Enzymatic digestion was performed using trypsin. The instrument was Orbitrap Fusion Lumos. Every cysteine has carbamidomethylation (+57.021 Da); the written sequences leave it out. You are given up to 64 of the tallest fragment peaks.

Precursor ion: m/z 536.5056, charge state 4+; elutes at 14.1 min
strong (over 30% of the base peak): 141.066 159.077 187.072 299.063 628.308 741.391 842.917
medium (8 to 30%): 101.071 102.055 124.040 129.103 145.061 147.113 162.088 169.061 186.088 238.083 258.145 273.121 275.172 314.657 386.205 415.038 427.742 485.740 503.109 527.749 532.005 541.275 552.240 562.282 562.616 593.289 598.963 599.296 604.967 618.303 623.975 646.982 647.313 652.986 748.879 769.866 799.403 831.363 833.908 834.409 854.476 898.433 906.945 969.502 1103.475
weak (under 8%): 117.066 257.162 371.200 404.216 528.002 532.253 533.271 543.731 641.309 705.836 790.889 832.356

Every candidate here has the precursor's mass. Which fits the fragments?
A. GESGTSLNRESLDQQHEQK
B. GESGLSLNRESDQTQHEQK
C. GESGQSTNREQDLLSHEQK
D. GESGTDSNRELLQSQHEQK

C, which is GESGQSTNREQDLLSHEQK. Matched b and y ions stand at 9 for A, 10 for B, 21 for C and 9 for D.

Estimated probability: 99%
Marked peaks: a2 159.077, y14^2+ 842.917, b2 187.072, y5 628.308, y6 741.391, y17^3+ 652.986, y13^2+ 799.403, y14^3+ 13C 562.616, imm(Q) 101.071, y14^3+ 562.282, int SG 145.061, y14-NH3^2+ 834.409, y4 541.275, int SGQ 273.121, y12^2+ 748.879, imm(E) 102.055, y16^3+ 623.975, int GQ 186.088, y7^2+ 427.742, y2 275.172, y14-H2O^2+ 833.908, y8 969.502, y7 854.476, y1-H2O 129.103, y15^2+ 906.945, y5^2+ 314.657, y2-NH3 258.145, y15^3+ 604.967, y3-H2O 386.205, precursor-H2O^4+ 532.005, y1 147.113, b2-H2O 169.061, y15-NH3^2+ 898.433, y2-H2O 257.162, y3 404.216, precursor-NH3^4+ 532.253, y13^3+ 533.271, int SG-CO 117.066, y13-NH3^2+ 790.889, y6^2+ 371.200